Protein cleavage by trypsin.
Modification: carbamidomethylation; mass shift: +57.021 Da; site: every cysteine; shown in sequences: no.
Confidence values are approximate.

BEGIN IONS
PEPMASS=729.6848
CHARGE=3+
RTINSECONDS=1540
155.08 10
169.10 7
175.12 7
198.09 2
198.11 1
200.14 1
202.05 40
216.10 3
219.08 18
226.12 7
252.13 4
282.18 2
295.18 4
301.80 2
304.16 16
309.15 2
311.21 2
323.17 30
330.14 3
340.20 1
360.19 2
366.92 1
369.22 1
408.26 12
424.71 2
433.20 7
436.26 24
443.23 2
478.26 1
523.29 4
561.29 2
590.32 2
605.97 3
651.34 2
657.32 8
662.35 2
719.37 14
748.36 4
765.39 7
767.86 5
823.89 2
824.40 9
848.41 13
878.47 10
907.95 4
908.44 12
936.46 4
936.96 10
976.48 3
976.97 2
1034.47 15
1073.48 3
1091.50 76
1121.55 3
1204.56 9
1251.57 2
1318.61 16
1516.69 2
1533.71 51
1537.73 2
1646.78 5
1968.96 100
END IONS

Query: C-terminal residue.
R (arginine).

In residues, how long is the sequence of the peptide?
The peptide has 21 residues.

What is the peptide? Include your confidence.
  AM[Oxidation]PGPAISQNIGGEEGTKEER	firm, 99%

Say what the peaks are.
175.12 y1, 304.16 y2, 433.20 y3, 561.29 y4, 662.35 y5, 719.37 y6, 360.19 y6 2+, 848.41 y7, 424.71 y7 2+, 1034.47 y9, 1091.50 y10, 1204.56 y11, 1318.61 y12, 1533.71 y14, 1646.78 y15, 823.89 y15 2+, 907.95 y17 2+, 936.46 y18 2+, 1968.96 y19, 219.08 b2, 1073.48 y10-H2O, 1516.69 y14-NH3, 976.48 y19-NH3 2+, 252.13 b3-CH4SO, 309.15 b4-CH4SO, 169.10 PA internal, 216.10 SQ internal, 226.12 GPA internal, 282.18 PAI internal, 323.17 PGPA internal, 330.14 SQN internal, 369.22 PAIS internal, 436.26 PGPAI internal, 443.23 ISQN internal, 523.29 PGPAIS internal

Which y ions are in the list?
y1, y2, y3, y4, y5, y6, y7, y9, y10, y11, y12, y14, y15, y17, y18 and y19.

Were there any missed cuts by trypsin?
Missed cleavage count: 1; located after K18.